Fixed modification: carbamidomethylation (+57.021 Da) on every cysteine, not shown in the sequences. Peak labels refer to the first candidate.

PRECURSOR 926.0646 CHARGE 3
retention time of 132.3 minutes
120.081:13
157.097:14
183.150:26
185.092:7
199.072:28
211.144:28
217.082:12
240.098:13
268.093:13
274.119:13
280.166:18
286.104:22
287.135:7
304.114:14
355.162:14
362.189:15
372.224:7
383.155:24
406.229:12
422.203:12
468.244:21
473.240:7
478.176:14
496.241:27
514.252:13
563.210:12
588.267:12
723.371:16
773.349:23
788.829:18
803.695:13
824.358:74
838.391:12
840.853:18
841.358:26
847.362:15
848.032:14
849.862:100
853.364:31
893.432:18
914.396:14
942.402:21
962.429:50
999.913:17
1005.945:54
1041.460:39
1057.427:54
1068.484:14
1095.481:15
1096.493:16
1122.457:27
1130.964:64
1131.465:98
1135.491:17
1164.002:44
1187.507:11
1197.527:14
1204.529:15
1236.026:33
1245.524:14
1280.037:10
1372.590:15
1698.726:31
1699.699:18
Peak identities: 1005.95 y19++, 962.43 y18++, 1164.00 y23++, 1041.46 y20++, 841.36 b18++, 1135.49 y22++, 1096.49 y10 isotope, 1095.48 y10, 355.16 int(PEQ), 1245.52 y24++, 1280.04 y25-H2O++, 287.14 b4
Potential peptides:
- AAGSYGGMASPMGVYSGHPEQYSAGMGR (90%)
Modifications: none
Theoretical neutral mass: 2775.1840 Da
Protein: Forkhead box protein C2 (FOXC2, Q99958)
Precursor neutral mass: 2775.172 Da
Order not shown by the fragments: A1-S4, G7-M8, P11-H18, P19-R28

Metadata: The sample was obtained from Homo sapiens. Recorded for this sample: material: cells; strain: 143B.TK- and its rho0 derivative (mixed); method: SILAC labelling, Q Exactive; silac mix: rho0 cells versus parental 143B.TK- cells. Protein cleavage by trypsin. Fragmentation technique: HCD.